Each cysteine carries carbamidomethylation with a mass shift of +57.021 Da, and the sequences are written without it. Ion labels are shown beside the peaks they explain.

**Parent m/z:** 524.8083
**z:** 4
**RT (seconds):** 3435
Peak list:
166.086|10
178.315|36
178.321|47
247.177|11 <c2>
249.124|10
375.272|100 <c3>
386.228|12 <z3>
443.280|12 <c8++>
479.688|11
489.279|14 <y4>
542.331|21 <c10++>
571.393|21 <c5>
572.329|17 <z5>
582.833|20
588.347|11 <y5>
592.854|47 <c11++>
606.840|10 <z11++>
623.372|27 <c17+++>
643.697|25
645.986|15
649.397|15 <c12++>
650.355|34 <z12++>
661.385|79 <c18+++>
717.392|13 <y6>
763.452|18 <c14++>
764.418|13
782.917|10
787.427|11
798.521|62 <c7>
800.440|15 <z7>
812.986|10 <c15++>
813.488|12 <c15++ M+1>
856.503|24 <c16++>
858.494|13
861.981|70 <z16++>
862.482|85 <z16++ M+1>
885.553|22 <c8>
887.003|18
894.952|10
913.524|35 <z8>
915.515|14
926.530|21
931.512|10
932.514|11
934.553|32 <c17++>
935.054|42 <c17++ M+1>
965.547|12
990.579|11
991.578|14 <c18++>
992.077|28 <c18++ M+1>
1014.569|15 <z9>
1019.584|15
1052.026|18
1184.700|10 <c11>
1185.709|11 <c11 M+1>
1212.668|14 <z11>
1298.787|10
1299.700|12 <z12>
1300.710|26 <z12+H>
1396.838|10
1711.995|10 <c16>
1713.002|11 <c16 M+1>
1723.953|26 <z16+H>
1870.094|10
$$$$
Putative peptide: TKKVPQVSTPTLVEVSRNL
Probability: 99%
PTMs: none
Formula: C92H162N26O29
Calculated monoisotopic mass: 2095.2001 Da
Backbone bonds with an ion: 14 of 18
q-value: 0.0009
Protein's organism: Homo sapiens
Precursor neutral mass: 2095.204 Da
Residues the ladder does not order: T1-K2, V4-P5, Q6-V7, T9-P10

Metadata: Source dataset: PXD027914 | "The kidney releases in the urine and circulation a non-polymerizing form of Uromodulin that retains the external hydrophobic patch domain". Species sampled: Homo sapiens. The sample: method: Orbitrap Fusion Lumos, chymotrypsin digest, EThcD. The digestion used chymotrypsin. Spectra were acquired by EThcD fragmentation.